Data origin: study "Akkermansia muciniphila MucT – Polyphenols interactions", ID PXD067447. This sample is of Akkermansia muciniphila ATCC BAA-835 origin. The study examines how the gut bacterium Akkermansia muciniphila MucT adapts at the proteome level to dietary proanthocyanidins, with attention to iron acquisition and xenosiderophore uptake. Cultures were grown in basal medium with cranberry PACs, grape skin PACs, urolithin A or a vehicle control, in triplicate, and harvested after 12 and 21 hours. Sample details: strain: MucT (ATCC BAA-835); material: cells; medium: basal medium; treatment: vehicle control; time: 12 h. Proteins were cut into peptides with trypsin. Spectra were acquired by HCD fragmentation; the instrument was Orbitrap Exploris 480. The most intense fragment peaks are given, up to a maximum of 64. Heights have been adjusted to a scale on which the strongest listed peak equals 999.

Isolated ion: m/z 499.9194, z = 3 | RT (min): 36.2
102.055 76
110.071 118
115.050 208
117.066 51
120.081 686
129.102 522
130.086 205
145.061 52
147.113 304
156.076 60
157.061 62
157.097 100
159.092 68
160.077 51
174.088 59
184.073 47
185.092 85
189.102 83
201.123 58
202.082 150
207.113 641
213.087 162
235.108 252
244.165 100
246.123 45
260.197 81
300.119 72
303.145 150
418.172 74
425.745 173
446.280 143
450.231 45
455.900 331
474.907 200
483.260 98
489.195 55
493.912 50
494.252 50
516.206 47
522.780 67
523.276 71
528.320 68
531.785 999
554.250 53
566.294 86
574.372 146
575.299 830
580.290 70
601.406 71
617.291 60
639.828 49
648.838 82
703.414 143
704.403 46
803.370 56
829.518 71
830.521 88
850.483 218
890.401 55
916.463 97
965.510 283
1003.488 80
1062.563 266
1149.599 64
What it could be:
- GGSFSPDFEKWLK - near certain, 99%
Mods: none | Elemental formula: C71H100N16O20 | Calculated mass: 1496.7300 Da | Mass error: +4.3 ppm | Matched intensity: 79% | Bonds covered: 11 of 12 | Taxon: Akkermansia muciniphila
Marked peaks:
y8++	531.79
y9++	575.30
immonium F	120.08
internal SF-CO	207.11
y1-H2O	129.10
y1	147.11
y7	965.51
y8	1062.56
internal SF	235.11
y6	850.48
b2	115.05
y1-NH3	130.09
y6++	425.75
internal PD	213.09
b3	202.08
y4	574.37
y3	446.28
y5	703.41
internal SP-CO	157.10
y7++	483.26
y9-H2O++	566.29
internal SP	185.09
y10++	648.84
y2	260.20
immonium E	102.06
b5-H2O	418.17
internal SPD	300.12
y8-NH3++	523.28
immonium W	159.09
y8-H2O++	522.78
y9	1149.60
internal PDFEK	617.29
a3	174.09
internal PDFEKW	803.37
internal PDFE	489.20
internal GS	145.06
internal GS-CO	117.07
p-H2O+++	493.91
y10-H2O++	639.83
b3-H2O	184.07